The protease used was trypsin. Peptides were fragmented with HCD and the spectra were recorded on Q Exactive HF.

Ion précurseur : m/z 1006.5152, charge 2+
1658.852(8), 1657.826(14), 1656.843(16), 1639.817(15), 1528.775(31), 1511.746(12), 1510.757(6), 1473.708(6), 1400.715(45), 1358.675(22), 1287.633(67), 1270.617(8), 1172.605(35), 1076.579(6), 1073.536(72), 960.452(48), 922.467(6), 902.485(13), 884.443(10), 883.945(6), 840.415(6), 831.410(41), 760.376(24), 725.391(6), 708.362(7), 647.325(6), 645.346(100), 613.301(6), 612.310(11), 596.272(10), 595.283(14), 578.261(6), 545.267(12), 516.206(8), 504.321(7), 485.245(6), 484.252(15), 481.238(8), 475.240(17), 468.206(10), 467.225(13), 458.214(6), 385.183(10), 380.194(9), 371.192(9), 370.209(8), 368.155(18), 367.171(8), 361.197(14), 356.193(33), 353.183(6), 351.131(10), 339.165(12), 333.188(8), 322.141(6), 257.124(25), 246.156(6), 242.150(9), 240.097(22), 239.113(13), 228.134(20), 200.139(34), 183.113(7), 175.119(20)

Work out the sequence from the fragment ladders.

Precursor m/z 1006.5152 at 2+ works out to 2011.016 Da neutral mass.

y ladder (C-terminus first), start = water + proton (19.018):
y1 175.119: +156.101 = R
y2 361.197: +186.078 = W
y3 475.240: +114.043 = N
y5 645.346: +170.106 = tentatively A + V, or G + L/I, order unknown
y6 760.376: +115.030 = D
y7 831.410: +71.034 = A
y8 960.452: +129.042 = E
y9 1073.536: +113.084 = L/I
y10 1172.605: +99.069 = V
y11 1287.633: +115.028 = D
y12 1400.715: +113.082 = L/I
y13 1528.775: +128.060 = Q
y14 1656.843: +128.068 = Q
From the last y ion to the whole peptide (MH+): 355.18 = an open gap

Stepping through the b ions from the N-terminus, beginning from a proton (1.007):
b2 228.134: +227.127 = tentatively A + R, or L/I + N, or Q + V, order unknown
b3 356.193: +128.059 = Q
b4 484.252: +128.059 = Q
b5 612.310: +128.058 = Q
b6 725.391: +113.081 = L/I
b7 840.415: +115.024 = D

Putting the steps together: {227.127}QQQLDVLEAD{170.106}NWR. This is not a full sequence. Each L may be isoleucine.

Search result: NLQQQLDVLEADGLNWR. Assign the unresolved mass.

Gap 227.127 -> NL (227.127)
Gap 170.106 -> GL (170.106)
Whole peptide: calculated 2011.012 Da, measured 2011.016.

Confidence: 99%
Assigned peaks:
* 175.119 = y1
* 361.197 = y2
* 475.240 = y3
* 645.346 = y5
* 760.376 = y6
* 831.410 = y7
* 960.452 = y8
* 1073.536 = y9
* 1172.605 = y10
* 1287.633 = y11
* 1400.715 = y12
* 1528.775 = y13
* 1656.843 = y14
* 228.134 = b2
* 356.193 = b3
* 484.252 = b4
* 612.310 = b5
* 725.391 = b6
* 840.415 = b7
* 458.214 = y3-NH3
* 1270.617 = y11-NH3
* 1510.757 = y13-H2O
* 1511.746 = y13-NH3
* 1639.817 = y14-NH3
* 883.945 = y15-H2O²⁺
* 884.443 = y15-NH3²⁺
* 339.165 = b3-NH3
* 467.225 = b4-NH3
* 595.283 = b5-NH3
* 708.362 = b6-NH3
* 922.467 = b8-NH3
* 200.139 = a2
* 242.150 = internal-LQ
* 257.124 = internal-QQ
* 370.209 = internal-LQQ
* 385.183 = internal-QQQ